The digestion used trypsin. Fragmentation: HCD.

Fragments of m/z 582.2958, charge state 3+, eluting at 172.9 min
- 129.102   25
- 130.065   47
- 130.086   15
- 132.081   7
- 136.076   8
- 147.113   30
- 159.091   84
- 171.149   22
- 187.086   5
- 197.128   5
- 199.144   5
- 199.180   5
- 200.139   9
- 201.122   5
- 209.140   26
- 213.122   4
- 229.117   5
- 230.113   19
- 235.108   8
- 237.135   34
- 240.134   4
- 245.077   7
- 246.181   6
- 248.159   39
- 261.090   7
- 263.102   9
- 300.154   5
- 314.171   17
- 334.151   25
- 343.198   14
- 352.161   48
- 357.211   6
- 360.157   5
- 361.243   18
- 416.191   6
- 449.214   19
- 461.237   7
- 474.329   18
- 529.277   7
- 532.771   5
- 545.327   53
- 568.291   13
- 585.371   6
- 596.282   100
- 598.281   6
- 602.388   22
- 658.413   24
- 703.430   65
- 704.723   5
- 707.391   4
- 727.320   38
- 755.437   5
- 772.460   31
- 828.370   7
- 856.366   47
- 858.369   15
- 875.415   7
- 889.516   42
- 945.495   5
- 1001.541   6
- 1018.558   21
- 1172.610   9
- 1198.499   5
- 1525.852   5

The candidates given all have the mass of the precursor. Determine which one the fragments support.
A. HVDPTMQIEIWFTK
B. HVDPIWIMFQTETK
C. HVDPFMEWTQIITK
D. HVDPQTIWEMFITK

Choice C (HVDPFMEWTQIITK). Matched b and y fragment ions: 5 for A, 5 for B, 14 for C and 6 for D.

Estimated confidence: 99%
Peak annotations: [(147.113, "y1"), (248.159, "y2"), (361.243, "y3"), (474.329, "y4"), (602.388, "y5"), (703.430, "y6"), (889.516, "y7"), (1018.558, "y8"), (237.135, "b2"), (352.161, "b3"), (449.214, "b4"), (596.282, "b5"), (727.320, "b6"), (856.366, "b7"), (129.102, "y1-H2O"), (130.086, "y1-NH3"), (1001.541, "y8-NH3"), (334.151, "b3-H2O"), (209.140, "a2"), (568.291, "a5"), (828.370, "a7"), (230.113, "int(TQ)"), (261.090, "int(ME)"), (343.198, "int(TQI)"), (360.157, "int(DPF)"), (416.191, "int(WTQ)"), (529.277, "int(WTQI)"), (159.091, "immonium W")]
Probably mixed in: VVDFIDEGVNIGLEVK/3 at m/z 582.65, with b2 199.144, y2 246.181, b3 314.171, b4 461.237, y5 545.327, y6 658.413, y7 772.460, b8 875.415, y11 1172.610